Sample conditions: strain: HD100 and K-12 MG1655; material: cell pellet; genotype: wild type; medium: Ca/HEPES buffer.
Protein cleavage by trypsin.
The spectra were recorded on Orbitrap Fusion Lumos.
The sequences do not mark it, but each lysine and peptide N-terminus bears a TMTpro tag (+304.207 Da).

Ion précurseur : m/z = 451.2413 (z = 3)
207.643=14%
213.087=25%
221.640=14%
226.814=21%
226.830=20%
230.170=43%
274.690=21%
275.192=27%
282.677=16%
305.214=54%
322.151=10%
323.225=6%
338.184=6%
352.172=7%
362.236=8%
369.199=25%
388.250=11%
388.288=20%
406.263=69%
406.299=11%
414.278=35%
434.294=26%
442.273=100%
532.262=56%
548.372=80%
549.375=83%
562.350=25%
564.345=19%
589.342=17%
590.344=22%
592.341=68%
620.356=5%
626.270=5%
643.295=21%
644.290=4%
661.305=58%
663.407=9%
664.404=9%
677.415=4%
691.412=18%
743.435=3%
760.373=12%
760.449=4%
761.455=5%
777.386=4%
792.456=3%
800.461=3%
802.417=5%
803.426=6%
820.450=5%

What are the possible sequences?
* TWVEYGHR: 99%

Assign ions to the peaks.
{"305.214": "tag ion", "322.151": "y(5)-H2O++", "352.172": "y(3)-NH3", "369.199": "y(3)", "406.263": "b(1)", "532.262": "y(4)", "564.345": "a(2)", "592.341": "b(2)", "643.295": "y(5)-H2O", "661.305": "y(5)", "691.412": "b(3)", "760.373": "y(6)", "792.456": "a(4)", "820.450": "b(4)"}

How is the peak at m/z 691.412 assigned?
m/z 691.412 = b(3); the first 3 residues (TWV), charge 1+.

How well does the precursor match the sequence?
The calculated m/z is 451.2408, so the error is +1.1 ppm.